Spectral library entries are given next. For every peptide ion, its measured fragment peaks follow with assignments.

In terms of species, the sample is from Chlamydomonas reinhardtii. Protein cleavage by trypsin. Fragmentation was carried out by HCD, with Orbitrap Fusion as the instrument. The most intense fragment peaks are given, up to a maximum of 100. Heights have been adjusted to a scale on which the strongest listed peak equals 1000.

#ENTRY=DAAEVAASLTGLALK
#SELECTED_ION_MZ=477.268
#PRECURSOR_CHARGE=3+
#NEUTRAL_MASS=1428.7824
m/z | int | ion
129.102 | 61 | y1-18
157.821 | 59 | 
159.076 | 243 | a2
173.128 | 123 | 
173.480 | 1000 | 
173.485 | 510 | 
187.071 | 113 | b2
188.788 | 48 | 
198.575 | 53 | 
200.139 | 59 | 
201.087 | 65 | 
201.124 | 55 | 
213.712 | 49 | 
224.005 | 56 | 
224.093 | 54 | 
225.889 | 55 | 
230.711 | 62 | 
234.374 | 57 | 
234.965 | 54 | 
258.108 | 77 | b3
260.196 | 72 | y2
272.930 | 52 | 
285.499 | 50 | 
301.697 | 54 | y6^2+
307.596 | 55 | 
310.807 | 61 | 
312.416 | 53 | 
317.621 | 61 | 
321.100 | 60 | 
331.234 | 58 | y3
337.467 | 51 | 
343.139 | 53 | 
347.055 | 46 | 
351.357 | 34 | 
371.192 | 64 | AAEV internal
377.584 | 54 | 
387.150 | 87 | b4
398.965 | 55 | 
401.819 | 53 | 
413.592 | 53 | 
413.988 | 54 | 
427.688 | 58 | 
464.669 | 49 | 
466.182 | 61 | 
482.956 | 51 | 
486.219 | 89 | b5
496.917 | 50 | 
499.382 | 45 | 
501.339 | 170 | y5
502.955 | 56 | 
507.124 | 55 | 
557.256 | 100 | b6
583.637 | 49 | 
602.386 | 413 | y6
614.837 | 51 | 
643.091 | 53 | 
644.616 | 58 | 
670.444 | 57 | 
680.231 | 54 | 
690.361 | 93 | 
694.795 | 70 | 
694.884 | 59 | 
712.625 | 63 | 
715.472 | 95 | y7
737.265 | 58 | 
741.884 | 58 | 
754.989 | 63 | 
763.980 | 53 | 
798.423 | 56 | 
802.503 | 150 | y8
811.150 | 64 | 
838.511 | 54 | 
861.588 | 59 | 
926.564 | 55 | y10-18
938.001 | 52 | 
949.022 | 51 | 
957.903 | 63 | 
971.318 | 54 | 
993.381 | 53 | 
994.992 | 53 | 
1054.459 | 56 | 
1084.622 | 54 | 
1121.829 | 57 | 
1134.629 | 52 | 
1149.517 | 56 | 
1191.405 | 55 | 
1208.598 | 51 | 
1218.510 | 52 | 
1237.044 | 60 | 
1250.123 | 53 | 
1262.388 | 53 | 
1324.695 | 57 | 
1364.875 | 57 | 
1377.488 | 52 | 
1381.300 | 53 | 
1388.220 | 54 | 
1416.708 | 61 | 
1428.666 | 59 | 
1433.299 | 51 | 
1438.587 | 56 | 
ID confidence: 99%